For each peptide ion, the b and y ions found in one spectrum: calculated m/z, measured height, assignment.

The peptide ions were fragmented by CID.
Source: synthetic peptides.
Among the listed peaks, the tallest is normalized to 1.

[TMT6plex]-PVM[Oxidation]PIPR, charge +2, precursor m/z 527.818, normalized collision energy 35
-----
175.119,0.15 <y_1+>
241.658,0.01 <y_4++>
272.172,0.26 <y_2+>
385.256,0.01 <y_3+>
426.291,0.42 <b_2+>
482.309,0.75 <y_4+>
573.327,0.69 <b_3+>
629.344,0.18 <y_5+>
670.380,0.04 <b_4+>
728.412,0.10 <y_6+>
783.464,1.00 <b_5+>
880.516,0.12 <b_6+>
-----

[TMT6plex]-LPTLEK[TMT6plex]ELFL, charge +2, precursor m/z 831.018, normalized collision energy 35
-----
343.254,0.40 <b_1+>
440.307,0.01 <b_2+>
521.297,0.03 <y_4+>
541.355,0.03 <b_3+>
560.844,0.01 <y_7++>
570.873,0.07 <b_6++>
635.395,0.40 <b_7++>
654.439,0.04 <b_4+>
659.895,0.06 <y_9++>
691.937,0.74 <b_8++>
765.471,0.72 <b_9++>
783.481,0.13 <b_5+>
878.555,0.13 <y_5+>
1007.597,0.08 <y_6+>
1120.682,0.05 <y_7+>
1221.729,0.02 <y_8+>
1269.782,0.01 <b_7+>
1318.782,1.00 <y_9+>
-----

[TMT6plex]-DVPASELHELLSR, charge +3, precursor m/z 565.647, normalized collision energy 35
-----
175.119,0.05 <y_1+>
262.151,0.08 <y_2+>
345.197,0.08 <b_1+>
375.235,0.18 <y_3+>
377.714,0.82 <y_6++>
434.256,0.32 <y_7++>
444.266,0.27 <b_2+>
488.319,0.60 <y_4+>
498.777,0.04 <y_8++>
539.790,0.41 <b_8++>
541.318,0.16 <b_3+>
577.812,0.03 <y_10++>
604.311,0.47 <b_9++>
612.355,0.28 <b_4+>
617.362,1.00 <y_5+>
626.338,0.12 <y_11++>
660.854,0.04 <b_10++>
675.872,0.07 <y_12++>
699.387,0.15 <b_5+>
754.421,0.81 <y_6+>
828.430,0.74 <b_6+>
867.505,0.12 <y_7+>
941.514,0.54 <b_7+>
996.547,0.02 <y_8+>
1083.579,0.02 <y_9+>
1154.616,0.01 <y_10+>
-----

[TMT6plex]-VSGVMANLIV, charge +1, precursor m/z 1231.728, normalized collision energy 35
-----
416.271,0.02 <b_2+>
473.292,0.04 <b_3+>
572.361,0.11 <b_4+>
703.401,0.15 <b_5+>
774.438,0.18 <b_6+>
888.481,0.37 <b_7+>
1001.565,0.81 <b_8+>
1114.649,1.00 <b_9+>
-----

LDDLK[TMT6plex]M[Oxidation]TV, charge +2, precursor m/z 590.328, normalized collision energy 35
-----
219.134,0.02 <y_2+>
229.118,0.03 <b_2+>
344.145,0.08 <b_3+>
366.169,0.09 <y_3+>
418.759,0.03 <y_5++>
457.229,0.06 <b_4+>
476.273,0.21 <y_6++>
481.265,0.11 <b_6++>
531.789,1.00 <b_7++>
533.786,0.06 <y_7++>
723.427,0.12 <y_4+>
814.487,0.16 <b_5+>
836.511,0.05 <y_5+>
951.538,0.06 <y_6+>
961.523,0.06 <b_6+>
-----

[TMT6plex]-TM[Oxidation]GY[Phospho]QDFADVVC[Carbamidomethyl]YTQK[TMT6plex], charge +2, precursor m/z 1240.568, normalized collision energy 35
-----
376.276,0.16 <y_1+>
478.253,0.04 <b_2+>
504.334,0.14 <y_2+>
535.275,0.02 <b_3+>
605.382,0.21 <y_3+>
768.445,0.22 <y_4+>
778.304,0.04 <b_4+>
787.890,0.01 <y_11++>
906.363,0.07 <b_5+>
928.476,0.77 <y_5+>
1001.945,0.01 <y_14++>
1021.390,0.64 <b_6+>
1027.544,0.47 <y_6+>
1075.462,0.02 <y_15++>
1126.613,1.00 <y_7+>
1168.458,0.81 <b_7+>
1241.640,0.04 <y_8+>
1312.677,0.20 <y_9+>
1354.522,0.54 <b_9+>
1453.591,0.16 <b_10+>
1459.745,0.84 <y_10+>
1552.659,0.24 <b_11+>
1574.772,0.11 <y_11+>
1702.831,0.05 <y_12+>
1712.690,0.04 <b_12+>
1875.753,0.03 <b_13+>
1945.860,0.01 <y_13+>
-----

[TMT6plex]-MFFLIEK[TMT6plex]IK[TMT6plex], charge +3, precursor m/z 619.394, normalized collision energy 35
-----
361.211,0.24 <b_1+>
376.276,0.45 <y_1+>
423.812,0.82 <y_3++>
488.334,0.30 <y_4++>
489.360,0.30 <y_2+>
508.279,0.22 <b_2+>
544.876,0.34 <y_5++>
601.418,0.31 <y_6++>
655.348,0.18 <b_3+>
674.952,0.30 <y_7++>
684.412,0.31 <b_7++>
740.954,0.32 <b_8++>
748.486,1.00 <y_8++>
768.432,0.24 <b_4+>
846.618,0.08 <y_3+>
881.516,0.15 <b_5+>
975.660,0.09 <y_4+>
1010.558,0.20 <b_6+>
1088.744,0.06 <y_5+>
1201.828,0.01 <y_6+>
-----

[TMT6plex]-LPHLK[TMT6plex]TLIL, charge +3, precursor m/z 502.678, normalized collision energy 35
-----
245.186,0.02 <y_2+>
289.187,0.05 <b_3++>
343.254,0.04 <b_1+>
345.729,0.03 <b_4++>
440.307,0.02 <b_2+>
459.318,1.00 <y_4+>
465.333,0.07 <y_6++>
524.358,0.08 <b_5++>
574.881,0.02 <b_6++>
577.366,0.04 <b_3+>
582.389,0.01 <y_8++>
631.423,0.06 <b_7++>
687.966,0.02 <b_8++>
816.576,0.02 <y_5+>
929.660,0.01 <y_6+>
-----

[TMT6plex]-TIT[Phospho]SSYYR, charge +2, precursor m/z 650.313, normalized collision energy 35
-----
331.218,0.04 <b_1+>
338.182,0.07 <y_2+>
444.302,0.09 <b_2+>
501.246,0.13 <y_3+>
588.278,0.15 <y_4+>
625.316,0.08 <b_3+>
675.310,1.00 <y_5+>
799.380,0.02 <b_5+>
856.324,0.02 <y_6+>
962.443,0.04 <b_6+>
969.408,0.03 <y_7+>
1125.507,0.10 <b_7+>
-----